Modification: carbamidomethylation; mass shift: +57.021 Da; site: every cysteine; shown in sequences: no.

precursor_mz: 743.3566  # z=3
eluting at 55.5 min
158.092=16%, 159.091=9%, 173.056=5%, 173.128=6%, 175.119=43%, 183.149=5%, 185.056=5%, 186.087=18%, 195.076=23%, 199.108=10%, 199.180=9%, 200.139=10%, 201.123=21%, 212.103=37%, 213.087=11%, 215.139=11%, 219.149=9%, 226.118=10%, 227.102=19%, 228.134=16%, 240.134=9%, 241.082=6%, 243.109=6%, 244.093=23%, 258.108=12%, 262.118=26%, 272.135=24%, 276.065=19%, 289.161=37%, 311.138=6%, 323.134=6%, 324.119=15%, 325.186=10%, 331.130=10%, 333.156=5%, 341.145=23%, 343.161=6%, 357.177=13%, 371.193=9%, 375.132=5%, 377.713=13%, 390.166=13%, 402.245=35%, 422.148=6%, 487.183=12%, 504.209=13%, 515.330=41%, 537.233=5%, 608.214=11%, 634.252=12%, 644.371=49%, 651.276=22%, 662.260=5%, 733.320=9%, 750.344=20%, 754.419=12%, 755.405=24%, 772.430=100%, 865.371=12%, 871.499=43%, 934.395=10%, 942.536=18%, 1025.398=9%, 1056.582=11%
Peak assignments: 175.119 = y1 | 289.161 = y2 | 402.245 = y3 | 515.330 = y4 | 644.371 = y5 | 772.430 = y6 | 871.499 = y7 | 942.536 = y8 | 1056.582 = y9 | 212.103 = b2 | 341.145 = b3 | 504.209 = b4 | 651.276 = b5 | 750.344 = b6 | 865.371 = b7 | 1025.398 = b8 | 158.092 = y1-17 | 272.135 = y2-17 | 754.419 = y6-18 | 755.405 = y6-17 | 377.713 = y6-18(2+) | 195.076 = b2-17 | 323.134 = b3-18 | 324.119 = b3-17 | 487.183 = b4-17 | 634.252 = b5-17 | 733.320 = b6-17 | 186.087 = NA internal | 199.108 = PE-28 internal | 200.139 = VQ-28 internal | 227.102 = PE internal | 228.134 = VQ internal | 258.108 = QE internal | 262.118 = FN internal | 276.065 = DC internal | 311.138 = YF internal | 333.156 = FNA internal | 357.177 = VQE internal | 371.193 = QEL internal | 375.132 = VDC internal | 390.166 = PEY internal | 422.148 = CFN internal | 537.233 = PEYF internal
Putative IDs:
1. NPEYFVDCFNAVQELINR 99%
Modifications: only the fixed ones
Calculated mass: 2227.0368 Da
Intensity explained: 82%
Bonds covered: 16 of 17
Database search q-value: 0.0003
Observed mass: 2227.048 Da
Residues whose order the peaks leave open: N1-P2

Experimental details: Protease: trypsin. The instrument in this experiment was Q Exactive; ions were fragmented by HCD.